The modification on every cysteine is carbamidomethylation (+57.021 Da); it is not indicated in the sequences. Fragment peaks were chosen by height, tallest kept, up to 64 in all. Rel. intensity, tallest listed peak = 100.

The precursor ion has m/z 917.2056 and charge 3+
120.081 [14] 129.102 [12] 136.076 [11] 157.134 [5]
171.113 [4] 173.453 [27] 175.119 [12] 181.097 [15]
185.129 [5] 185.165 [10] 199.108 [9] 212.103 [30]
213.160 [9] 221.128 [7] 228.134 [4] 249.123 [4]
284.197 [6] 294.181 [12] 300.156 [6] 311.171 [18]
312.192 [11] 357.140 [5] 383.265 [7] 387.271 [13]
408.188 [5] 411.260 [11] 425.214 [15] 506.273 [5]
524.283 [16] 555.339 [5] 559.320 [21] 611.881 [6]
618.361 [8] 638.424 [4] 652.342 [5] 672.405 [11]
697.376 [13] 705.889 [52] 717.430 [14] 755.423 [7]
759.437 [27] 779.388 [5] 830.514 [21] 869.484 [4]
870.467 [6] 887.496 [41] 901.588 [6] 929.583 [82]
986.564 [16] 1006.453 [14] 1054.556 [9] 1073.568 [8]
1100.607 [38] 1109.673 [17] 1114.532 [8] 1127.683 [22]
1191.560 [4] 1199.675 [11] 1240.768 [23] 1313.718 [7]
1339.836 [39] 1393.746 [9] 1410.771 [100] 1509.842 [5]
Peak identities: 175.119 is y1, 387.271 is y3, 559.320 is y5, 672.405 is y6, 759.437 is y7, 887.496 is y8, 986.564 is y9, 1100.607 is y10, 1199.675 is y11, 1313.718 is y12, 1410.771 is y13, 705.889 is y13(2+), 1509.842 is y14, 755.423 is y14(2+), 618.361 is b6, 717.430 is b7, 830.514 is b8, 929.583 is b9, 1127.683 is b11, 1240.768 is b12, 1339.836 is b13, 869.484 is y8-H2O, 870.467 is y8-NH3, 1393.746 is y13-NH3, 697.376 is y13-NH3(2+), 1109.673 is b11-H2O, 555.339 is b11-H2O(2+), 611.881 is b12-H2O(2+), 901.588 is a9, 171.113 is int. GI, 181.097 is int. PT-H2O, 185.165 is int. VL-CO, 199.108 is int. PT, 212.103 is int. PN, 213.160 is int. VL, 228.134 is int. VQ, 294.181 is int. PTI-H2O, 311.171 is int. VPN, 312.192 is int. PTI, 411.260 is int. LVPT, 425.214 is int. PNVN, 524.283 is int. PNVNV, 652.342 is int. PNVNVQ, 136.076 is immonium Y
Proposed sequence: KYGIGVVLVPTIVPNVNVQSIGDIVR
How sure: 0.99
Chemical formula: C126H213N33O35
Theoretical neutral mass: 2748.5902 Da
Error: +1.7 ppm
Intensity explained: 84%
Cleavages seen: 17 of 25
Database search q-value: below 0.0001
Protein match: FeS oxidoreductase (SMUL_2096, A0AA86AMG8)
Position in protein: 230-255
Organism: Sulfurospirillum multivorans
Residues whose order the peaks leave open: K1-V6, P10-T11, G22-D23, I24-V25

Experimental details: Organisms in this study: Sulfurospirillum multivorans and Sulfurospirillum cavolei NBRC 109482. Conditions of this sample: material: cells; extract: crude extract, short SDS gel cleanup. The digesting enzyme was trypsin. Acquisition details: instrument Orbitrap Fusion, fragmentation HCD.